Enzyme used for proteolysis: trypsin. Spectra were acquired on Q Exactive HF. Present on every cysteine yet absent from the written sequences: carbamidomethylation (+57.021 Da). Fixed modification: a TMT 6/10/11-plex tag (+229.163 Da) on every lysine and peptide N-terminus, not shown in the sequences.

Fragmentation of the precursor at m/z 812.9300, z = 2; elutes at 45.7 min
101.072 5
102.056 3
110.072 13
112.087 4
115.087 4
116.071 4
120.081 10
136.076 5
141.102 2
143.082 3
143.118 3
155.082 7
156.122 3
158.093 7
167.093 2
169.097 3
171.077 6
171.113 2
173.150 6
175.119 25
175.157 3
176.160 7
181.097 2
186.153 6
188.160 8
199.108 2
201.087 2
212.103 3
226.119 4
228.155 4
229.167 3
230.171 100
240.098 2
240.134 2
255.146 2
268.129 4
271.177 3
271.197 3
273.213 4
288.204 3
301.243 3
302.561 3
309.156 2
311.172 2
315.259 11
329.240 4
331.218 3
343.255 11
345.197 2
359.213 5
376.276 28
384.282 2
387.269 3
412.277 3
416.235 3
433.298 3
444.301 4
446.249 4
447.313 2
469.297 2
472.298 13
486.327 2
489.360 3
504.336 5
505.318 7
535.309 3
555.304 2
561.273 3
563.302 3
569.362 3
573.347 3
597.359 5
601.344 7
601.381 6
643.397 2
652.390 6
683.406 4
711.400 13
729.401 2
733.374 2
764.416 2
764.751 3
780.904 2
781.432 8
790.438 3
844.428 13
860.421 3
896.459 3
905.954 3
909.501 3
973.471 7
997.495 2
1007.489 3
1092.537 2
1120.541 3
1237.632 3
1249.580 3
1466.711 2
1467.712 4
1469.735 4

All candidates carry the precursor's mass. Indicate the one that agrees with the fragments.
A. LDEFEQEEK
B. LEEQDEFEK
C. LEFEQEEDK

B, peptide LEEQDEFEK.

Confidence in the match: very strong
Marked peaks: 376.276 -> y1 +K, 505.318 -> y2 +E, 652.390 -> y3 +F, 781.432 -> y4 +E, 896.459 -> y5 +D, 343.255 -> b1 +L, 472.298 -> b2 +E, 601.344 -> b3 +E, 729.401 -> b4 +Q, 844.428 -> b5 +D, 973.471 -> b6 +E, 1120.541 -> b7 +F, 1249.580 -> b8 +E, 1007.489 -> y6-NH3, 315.259 -> a1, 444.301 -> a2, 573.347 -> a3, 1092.537 -> a7, 101.072 -> imm(Q), 102.056 -> imm(E), 120.081 -> imm(F), 230.171 -> cleaved tag